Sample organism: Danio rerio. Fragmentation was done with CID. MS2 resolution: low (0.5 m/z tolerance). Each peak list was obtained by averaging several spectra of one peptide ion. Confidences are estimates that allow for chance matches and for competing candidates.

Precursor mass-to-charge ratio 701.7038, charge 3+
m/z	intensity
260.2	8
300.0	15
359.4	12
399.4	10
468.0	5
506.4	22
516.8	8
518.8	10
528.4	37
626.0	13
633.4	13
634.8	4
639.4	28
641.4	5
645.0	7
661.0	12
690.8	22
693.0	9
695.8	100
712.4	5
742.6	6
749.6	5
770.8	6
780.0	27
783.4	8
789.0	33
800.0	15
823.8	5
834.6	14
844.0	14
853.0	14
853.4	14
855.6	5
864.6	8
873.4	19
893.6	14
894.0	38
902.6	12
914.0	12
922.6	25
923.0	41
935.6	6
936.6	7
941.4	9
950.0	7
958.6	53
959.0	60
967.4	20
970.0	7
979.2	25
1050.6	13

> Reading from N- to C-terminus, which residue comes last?
Lysine, K.

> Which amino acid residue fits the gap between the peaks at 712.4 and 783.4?
Gap: 71.0 | Match: alanine (A) | Residue mass: 71.0

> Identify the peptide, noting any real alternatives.
AVEVEPSAASLNTNDVFVLK (prob. 99%)

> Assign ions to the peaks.
260.2 y2, 359.4 y3, 506.4 y4, 834.6 y7, 935.6 y8, 661.0 y12++, 853.0 y16++, 902.6 y17++, 967.4 y18++, 399.4 b4, 712.4 b7, 783.4 b8, 941.4 b10, 873.4 b17++, 922.6 b18++, 979.2 b19++, 893.6 y17-H2O++, 518.8 b11-H2O++, 970.0 b19-H2O++, 695.8 prec-H2O+++

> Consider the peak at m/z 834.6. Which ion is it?
The peak at m/z 834.6 is y7: the last 7 residues (NDVFVLK), charge 1+.

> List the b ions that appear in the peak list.
b4, b7, b8, b10, b17, b18 and b19.